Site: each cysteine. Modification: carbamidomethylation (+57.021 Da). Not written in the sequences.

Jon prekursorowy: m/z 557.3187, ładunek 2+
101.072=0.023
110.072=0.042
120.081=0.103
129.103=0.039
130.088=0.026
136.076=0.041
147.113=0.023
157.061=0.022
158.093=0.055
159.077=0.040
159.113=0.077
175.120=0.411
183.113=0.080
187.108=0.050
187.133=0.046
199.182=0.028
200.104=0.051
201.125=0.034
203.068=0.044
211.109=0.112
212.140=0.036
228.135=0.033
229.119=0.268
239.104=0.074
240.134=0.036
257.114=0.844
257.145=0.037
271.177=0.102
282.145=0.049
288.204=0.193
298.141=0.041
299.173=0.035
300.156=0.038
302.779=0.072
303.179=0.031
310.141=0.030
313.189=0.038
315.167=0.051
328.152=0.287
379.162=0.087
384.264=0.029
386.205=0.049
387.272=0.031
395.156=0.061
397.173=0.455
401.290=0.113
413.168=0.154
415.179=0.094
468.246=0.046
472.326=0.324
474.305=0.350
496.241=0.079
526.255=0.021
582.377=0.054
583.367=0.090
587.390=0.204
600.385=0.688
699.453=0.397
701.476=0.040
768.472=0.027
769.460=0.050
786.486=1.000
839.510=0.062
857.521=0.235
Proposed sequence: [Formyl]-DLASVQALLR (fairly high, 85%)
Modifications: formylation on the N-terminus; Formula: C48H84N14O16; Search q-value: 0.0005; Neutral mass: 1112.623 Da
Peak labels: 101.07 = Imm-Q, 158.09 = y1-17, 159.08 = internal-AS, 159.11 = internal-SV-28, 175.12 = y1, 187.11 = internal-SV, 200.10 = internal-QA, 228.14 = internal-VQ, 229.12 = a2, 239.10 = b2-18, 257.11 = b2, 271.18 = y2-17, 288.20 = y2, 299.17 = internal-VQA, 300.16 = a3, 310.14 = b3-18, 313.19 = internal-QAL, 315.17 = internal-SVQ, 328.15 = b3, 384.26 = y3-17, 386.21 = internal-ASVQ, 397.17 = b4-18, 401.29 = y3, 415.18 = b4, 472.33 = y4, 496.24 = b5-18, 600.39 = y5, 699.45 = y6, 768.47 = y7-18, 769.46 = y7-17, 786.49 = y7, 839.51 = y8-18, 857.52 = y8

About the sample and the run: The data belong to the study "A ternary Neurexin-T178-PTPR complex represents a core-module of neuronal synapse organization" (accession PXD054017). The study's record names Mus musculus and Rattus norvegicus. Proteins were cut into peptides with trypsin. Acquired with HCD fragmentation.